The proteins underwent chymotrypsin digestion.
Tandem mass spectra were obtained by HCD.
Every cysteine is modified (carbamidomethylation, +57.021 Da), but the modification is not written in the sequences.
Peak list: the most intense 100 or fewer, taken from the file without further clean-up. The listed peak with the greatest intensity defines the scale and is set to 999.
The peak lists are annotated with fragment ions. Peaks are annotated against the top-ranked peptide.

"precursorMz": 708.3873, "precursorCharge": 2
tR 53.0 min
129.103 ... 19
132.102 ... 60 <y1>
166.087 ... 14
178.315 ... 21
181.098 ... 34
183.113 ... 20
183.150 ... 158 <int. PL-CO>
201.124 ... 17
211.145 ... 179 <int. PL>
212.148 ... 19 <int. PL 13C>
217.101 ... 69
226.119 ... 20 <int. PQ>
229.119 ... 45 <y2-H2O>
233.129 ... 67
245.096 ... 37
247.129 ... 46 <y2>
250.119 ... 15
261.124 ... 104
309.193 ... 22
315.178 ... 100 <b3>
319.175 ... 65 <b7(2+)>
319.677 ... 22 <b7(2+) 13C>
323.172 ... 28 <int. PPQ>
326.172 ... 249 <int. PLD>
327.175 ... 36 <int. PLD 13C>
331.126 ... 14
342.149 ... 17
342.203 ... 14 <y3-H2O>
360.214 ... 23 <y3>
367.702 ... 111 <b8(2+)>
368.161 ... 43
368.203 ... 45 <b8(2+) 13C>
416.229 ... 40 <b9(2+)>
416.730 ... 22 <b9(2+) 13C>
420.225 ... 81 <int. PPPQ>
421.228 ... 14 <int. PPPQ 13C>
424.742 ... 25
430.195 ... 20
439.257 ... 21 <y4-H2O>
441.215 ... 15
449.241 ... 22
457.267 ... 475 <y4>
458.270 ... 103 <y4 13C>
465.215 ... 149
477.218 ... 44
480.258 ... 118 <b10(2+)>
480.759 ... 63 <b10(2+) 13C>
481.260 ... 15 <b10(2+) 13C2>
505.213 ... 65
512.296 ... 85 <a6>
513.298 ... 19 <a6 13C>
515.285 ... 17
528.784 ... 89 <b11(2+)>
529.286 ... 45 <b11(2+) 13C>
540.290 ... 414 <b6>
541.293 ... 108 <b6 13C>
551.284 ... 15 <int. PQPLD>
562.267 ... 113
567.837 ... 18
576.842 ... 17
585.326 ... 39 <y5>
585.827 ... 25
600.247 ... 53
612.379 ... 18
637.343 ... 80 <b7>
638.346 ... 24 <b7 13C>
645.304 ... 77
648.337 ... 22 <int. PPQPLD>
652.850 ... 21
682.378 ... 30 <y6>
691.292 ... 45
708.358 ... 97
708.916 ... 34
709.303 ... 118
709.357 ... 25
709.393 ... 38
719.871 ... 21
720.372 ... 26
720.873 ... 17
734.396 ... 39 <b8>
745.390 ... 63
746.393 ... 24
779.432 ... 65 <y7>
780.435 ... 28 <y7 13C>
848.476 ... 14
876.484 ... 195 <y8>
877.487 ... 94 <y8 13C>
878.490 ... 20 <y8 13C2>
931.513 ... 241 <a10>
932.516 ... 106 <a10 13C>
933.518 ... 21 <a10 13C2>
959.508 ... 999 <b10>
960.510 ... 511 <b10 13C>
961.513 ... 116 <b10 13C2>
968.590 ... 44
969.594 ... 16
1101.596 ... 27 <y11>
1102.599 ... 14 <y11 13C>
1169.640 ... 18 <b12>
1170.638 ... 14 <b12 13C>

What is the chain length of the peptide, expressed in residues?
The peptide is 14 residues long.

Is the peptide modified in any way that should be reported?
The answer is no.

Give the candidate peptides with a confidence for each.
SARPGAPPPQPLDL
ID confidence: 0.99
Not ruled out: -

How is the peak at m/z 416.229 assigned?
The ion b9(2+) gives the peak at m/z 416.229; it corresponds to the first 9 residues (SARPGAPPP), charge 2+.

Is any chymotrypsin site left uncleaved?
1 altogether: after L12.

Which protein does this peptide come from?
Basement membrane-specific heparan sulfate proteoglycan core protein (HSPG2, P98160), residues 4363 to 4376.